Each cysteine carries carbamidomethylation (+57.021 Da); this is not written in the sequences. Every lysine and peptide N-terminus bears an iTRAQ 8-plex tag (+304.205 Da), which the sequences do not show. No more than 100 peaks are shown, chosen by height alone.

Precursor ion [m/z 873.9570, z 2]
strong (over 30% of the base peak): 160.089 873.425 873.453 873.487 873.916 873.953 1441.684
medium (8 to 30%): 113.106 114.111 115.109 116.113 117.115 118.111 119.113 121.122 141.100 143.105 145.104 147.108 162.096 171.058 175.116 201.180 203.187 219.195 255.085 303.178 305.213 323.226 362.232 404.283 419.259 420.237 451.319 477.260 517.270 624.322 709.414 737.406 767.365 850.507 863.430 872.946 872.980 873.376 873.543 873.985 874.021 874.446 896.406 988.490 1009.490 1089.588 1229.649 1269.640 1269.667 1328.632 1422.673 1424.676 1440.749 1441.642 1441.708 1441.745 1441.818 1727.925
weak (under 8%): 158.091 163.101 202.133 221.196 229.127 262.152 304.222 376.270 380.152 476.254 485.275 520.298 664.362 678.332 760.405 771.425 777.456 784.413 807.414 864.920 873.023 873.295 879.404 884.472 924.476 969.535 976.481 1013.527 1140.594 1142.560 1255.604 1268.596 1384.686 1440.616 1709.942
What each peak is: 175.116 -> y1; 303.178 -> y2; 884.472 -> y7; 1013.527 -> y8; 1142.560 -> y9; 1328.632 -> y10; 419.259 -> b1; 863.430 -> b4; 1089.588 -> b6; 158.091 -> y1-NH3; 873.953 -> precursor^2+; 305.213 -> tag ion; 113.106 -> reporter ion; 114.111 -> reporter ion; 115.109 -> reporter ion; 116.113 -> reporter ion; 117.115 -> reporter ion; 118.111 -> reporter ion; 119.113 -> reporter ion; 121.122 -> reporter ion
Rank 1: NWEEIIPEEQR (highly likely, 90%)
Calculated monoisotopic mass: 1745.8891 Da; Intensity explained: 24%; Bond coverage: 7 of 10; Source protein: Chromodomain-helicase-DNA-binding protein 1 (Chd1, P40201); Taxon: Mus musculus

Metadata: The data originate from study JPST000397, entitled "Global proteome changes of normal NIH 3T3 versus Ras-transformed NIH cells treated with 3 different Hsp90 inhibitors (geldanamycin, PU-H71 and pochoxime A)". Organism of origin: Mus musculus. Sample details: material: cultured fibroblast cells; time: 24 h treatment; medium: DMEM with 10% fetal bovine serum; mixed in run: normal NIH-3T3 and Ras-transformed NIH-3T3 cells treated with vehicle (DMSO), geldanamycin, PU-H71 or pochoxime A. The proteins had been digested by trypsin. Instrument = TripleTOF 5600.